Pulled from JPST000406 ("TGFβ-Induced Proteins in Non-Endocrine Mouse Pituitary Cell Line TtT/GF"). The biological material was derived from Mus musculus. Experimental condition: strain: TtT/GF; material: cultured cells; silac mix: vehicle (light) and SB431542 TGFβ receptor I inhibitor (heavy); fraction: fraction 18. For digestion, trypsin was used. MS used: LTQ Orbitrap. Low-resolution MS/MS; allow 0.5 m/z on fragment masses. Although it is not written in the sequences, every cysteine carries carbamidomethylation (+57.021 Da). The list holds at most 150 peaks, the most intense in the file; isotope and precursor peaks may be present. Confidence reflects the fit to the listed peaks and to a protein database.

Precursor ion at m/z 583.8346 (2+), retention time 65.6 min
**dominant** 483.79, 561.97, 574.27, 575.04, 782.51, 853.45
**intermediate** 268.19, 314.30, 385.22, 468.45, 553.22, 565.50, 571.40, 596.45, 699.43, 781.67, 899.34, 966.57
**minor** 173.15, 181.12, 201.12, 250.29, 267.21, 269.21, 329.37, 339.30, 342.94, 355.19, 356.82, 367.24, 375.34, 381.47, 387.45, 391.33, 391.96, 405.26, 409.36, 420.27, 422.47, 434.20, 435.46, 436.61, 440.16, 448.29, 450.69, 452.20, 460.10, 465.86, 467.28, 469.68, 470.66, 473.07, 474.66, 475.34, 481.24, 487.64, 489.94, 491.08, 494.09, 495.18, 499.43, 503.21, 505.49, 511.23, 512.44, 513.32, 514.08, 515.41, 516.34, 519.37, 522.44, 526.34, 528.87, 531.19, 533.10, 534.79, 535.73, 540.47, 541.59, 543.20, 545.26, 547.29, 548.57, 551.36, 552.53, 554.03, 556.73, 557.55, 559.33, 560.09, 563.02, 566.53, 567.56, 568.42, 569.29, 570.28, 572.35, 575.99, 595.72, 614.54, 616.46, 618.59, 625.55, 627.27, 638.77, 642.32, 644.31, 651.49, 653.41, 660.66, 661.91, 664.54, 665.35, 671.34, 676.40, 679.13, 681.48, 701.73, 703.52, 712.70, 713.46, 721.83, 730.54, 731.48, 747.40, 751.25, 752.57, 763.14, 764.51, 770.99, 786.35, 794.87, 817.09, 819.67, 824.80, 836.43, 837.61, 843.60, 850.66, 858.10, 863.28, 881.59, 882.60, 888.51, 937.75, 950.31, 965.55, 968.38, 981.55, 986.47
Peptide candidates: {"SLLAWQSLSR(+6.02)": "confident"}
Mods: a heavy SILAC label on R10 | Monoisotopic mass: 1165.6551 Da | Intensity explained: 44% | Bonds covered: 9 of 9 | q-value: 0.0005 | Protein match: Plectin (Plec, Q9QXS1) | Organism: Mus musculus | Neutral mass: 1165.655 Da | Residues the ladder does not order: none
Peak assignments:
173.15: a2
181.12: y1
201.12: b2
268.19: y2
314.30: b3
367.24: b4-H2O
381.47: y3
385.22: b4
468.45: y4
483.79: y8^2+
540.47: y9^2+
571.40: b5
572.35: b5 13C
575.04: precursor-H2O^2+
596.45: y5
699.43: b6
782.51: y6
786.35: b7
853.45: y7
966.57: y8
986.47: b9